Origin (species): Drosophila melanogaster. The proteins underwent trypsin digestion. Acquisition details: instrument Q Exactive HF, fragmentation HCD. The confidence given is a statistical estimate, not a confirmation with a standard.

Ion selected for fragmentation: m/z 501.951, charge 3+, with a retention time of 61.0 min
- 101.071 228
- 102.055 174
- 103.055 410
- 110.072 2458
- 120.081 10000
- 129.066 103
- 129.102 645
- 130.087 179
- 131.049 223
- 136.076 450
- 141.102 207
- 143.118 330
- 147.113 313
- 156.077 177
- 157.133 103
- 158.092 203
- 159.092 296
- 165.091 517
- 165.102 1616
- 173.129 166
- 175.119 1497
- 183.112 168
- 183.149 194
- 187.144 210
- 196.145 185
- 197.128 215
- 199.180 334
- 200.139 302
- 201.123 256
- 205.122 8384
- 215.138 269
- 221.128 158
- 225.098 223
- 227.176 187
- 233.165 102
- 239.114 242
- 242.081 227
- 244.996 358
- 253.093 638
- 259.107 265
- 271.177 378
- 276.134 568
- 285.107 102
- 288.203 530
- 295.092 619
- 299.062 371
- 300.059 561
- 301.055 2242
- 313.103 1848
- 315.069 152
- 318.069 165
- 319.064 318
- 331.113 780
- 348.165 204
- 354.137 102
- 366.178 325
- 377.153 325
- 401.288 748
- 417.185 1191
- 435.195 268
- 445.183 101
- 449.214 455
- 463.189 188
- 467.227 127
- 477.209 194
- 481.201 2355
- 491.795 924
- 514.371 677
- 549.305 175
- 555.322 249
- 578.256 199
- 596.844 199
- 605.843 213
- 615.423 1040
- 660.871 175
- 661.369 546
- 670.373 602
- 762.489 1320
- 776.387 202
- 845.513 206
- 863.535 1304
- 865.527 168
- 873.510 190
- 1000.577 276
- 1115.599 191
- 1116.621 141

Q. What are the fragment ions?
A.
imm(Q) 101.071
imm(H) 110.072
imm(F) 120.081
y1-NH3 158.092
y1 175.119
int TL-CO 187.144
int TL-H2O 197.128
int LI-CO 199.180
int TL 215.138
int DH-CO 225.098
int LI 227.176
int HT 239.114
int DH 253.093
b2-NH3 259.107
y2-NH3 271.177
b2 276.134
y2 288.203
int LDH 366.178
y3 401.288
int LDHT 467.227
y8-H2O++ 491.795
y4 514.371
y9-H2O++ 549.305
y5 615.423
y11-NH3++ 670.373
y6 762.489
y7 863.535

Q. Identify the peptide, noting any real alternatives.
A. FQLDHTFTLIIR, 0.99

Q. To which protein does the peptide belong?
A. Probable 26S proteasome non-ATPase regulatory subunit 3 (Rpn3, P25161), residues 347 to 358.

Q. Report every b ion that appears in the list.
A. b2.

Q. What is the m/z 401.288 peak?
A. m/z 401.288 = y3; the last 3 residues (IIR), charge 1+.

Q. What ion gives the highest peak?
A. The peak at m/z 120.081 belongs to imm(F), i.e. the immonium ion of phenylalanine.